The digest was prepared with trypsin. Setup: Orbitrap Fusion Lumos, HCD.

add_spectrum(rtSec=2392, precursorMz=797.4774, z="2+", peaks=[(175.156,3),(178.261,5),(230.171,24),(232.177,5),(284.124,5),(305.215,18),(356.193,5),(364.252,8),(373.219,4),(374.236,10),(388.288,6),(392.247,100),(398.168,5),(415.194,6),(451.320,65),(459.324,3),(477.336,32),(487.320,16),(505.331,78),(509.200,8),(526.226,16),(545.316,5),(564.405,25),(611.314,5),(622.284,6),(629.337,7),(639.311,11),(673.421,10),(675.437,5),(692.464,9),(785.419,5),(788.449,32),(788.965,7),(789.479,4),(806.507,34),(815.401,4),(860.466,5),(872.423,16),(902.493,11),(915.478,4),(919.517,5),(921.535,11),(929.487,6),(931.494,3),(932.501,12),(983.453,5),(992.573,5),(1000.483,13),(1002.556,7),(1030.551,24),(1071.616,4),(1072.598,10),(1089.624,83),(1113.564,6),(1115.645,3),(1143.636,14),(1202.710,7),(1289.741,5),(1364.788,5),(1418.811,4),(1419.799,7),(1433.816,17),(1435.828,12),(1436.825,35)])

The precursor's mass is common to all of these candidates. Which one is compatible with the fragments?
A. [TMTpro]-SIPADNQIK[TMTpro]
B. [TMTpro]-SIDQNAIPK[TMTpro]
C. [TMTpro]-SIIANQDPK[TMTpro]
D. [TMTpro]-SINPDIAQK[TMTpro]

[TMTpro]-SIPADNQIK[TMTpro], labeled A.

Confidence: near certain
Fragment annotation: internal-PAD (284.124), tag ion (305.215), internal-NQI (356.193), a1 (364.252), b1 (392.247), internal-PADN (398.168), y1 (451.320), a2 (477.336), b2-H2O (487.320), b2 (505.331), internal-PADNQ (526.226), y7^2 (545.316), y2 (564.405), internal-PADNQI (639.311), b4 (673.421), y3-NH3 (675.437), y3 (692.464), b5 (788.449), precursor-NH3^2 (788.965), y4-NH3 (789.479), y4 (806.507), b6 (902.493), y5 (921.535), y6 (992.573), a7 (1002.556), b7 (1030.551), y7-H2O (1071.616), y7-NH3 (1072.598), y7 (1089.624), a8 (1115.645), b8 (1143.636), y8 (1202.710)